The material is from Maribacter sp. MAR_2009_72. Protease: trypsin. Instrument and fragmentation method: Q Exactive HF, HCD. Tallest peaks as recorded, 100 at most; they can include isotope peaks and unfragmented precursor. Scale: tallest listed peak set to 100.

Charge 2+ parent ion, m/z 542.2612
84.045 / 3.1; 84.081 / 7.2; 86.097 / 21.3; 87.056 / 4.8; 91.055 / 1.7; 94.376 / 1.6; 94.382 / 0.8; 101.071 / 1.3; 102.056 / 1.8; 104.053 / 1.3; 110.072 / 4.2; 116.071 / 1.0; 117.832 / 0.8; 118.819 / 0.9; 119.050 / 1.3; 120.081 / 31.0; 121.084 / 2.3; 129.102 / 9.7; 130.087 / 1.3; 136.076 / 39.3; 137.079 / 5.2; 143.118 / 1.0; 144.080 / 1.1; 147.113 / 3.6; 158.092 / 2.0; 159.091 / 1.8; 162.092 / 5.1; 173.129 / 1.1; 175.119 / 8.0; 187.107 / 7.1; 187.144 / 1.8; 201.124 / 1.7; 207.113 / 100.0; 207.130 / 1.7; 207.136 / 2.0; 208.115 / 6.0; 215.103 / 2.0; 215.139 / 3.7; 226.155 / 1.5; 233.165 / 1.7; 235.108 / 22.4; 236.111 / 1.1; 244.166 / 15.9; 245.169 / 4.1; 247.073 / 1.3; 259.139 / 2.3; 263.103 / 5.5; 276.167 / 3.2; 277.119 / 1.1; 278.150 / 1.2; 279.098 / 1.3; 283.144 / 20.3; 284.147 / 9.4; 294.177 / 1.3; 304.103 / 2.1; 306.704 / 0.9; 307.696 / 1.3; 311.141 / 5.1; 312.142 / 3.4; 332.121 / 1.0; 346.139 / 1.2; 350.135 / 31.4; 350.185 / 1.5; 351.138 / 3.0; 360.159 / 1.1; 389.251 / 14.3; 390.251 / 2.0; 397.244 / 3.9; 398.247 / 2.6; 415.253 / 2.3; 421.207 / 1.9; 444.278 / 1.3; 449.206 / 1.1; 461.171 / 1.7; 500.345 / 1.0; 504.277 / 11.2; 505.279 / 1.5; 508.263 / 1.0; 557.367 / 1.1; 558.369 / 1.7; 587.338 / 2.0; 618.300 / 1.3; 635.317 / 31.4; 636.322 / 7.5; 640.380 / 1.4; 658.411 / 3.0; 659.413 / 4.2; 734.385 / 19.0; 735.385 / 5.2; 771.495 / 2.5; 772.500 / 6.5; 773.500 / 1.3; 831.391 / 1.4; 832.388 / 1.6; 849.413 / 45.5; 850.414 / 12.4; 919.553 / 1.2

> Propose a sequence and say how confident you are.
{"SFDVMDLTR": "99%"}

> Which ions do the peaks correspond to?
86.10,immonium L/I
104.05,immonium M
120.08,immonium F
121.08,immonium F 13C
158.09,y1-NH3
175.12,y1
187.11,internal DV-CO
187.14,internal LT-CO
207.11,a2
208.12,a2 13C
215.10,internal DV
215.14,internal LT
235.11,b2
236.11,b2 13C
247.07,internal MD
259.14,y2-NH3
263.10,internal FD
276.17,y2
332.12,b3-H2O
350.14,b3
351.14,b3 13C
360.16,internal MDL
389.25,y3
390.25,y3 13C
421.21,a4
449.21,b4
461.17,internal DVMD
504.28,y4
505.28,y4 13C
635.32,y5
636.32,y5 13C
734.39,y6
735.39,y6 13C
832.39,y7-NH3
849.41,y7
850.41,y7 13C

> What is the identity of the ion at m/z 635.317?
m/z 635.317: y5, the last 5 residues (MDLTR), charge 1+.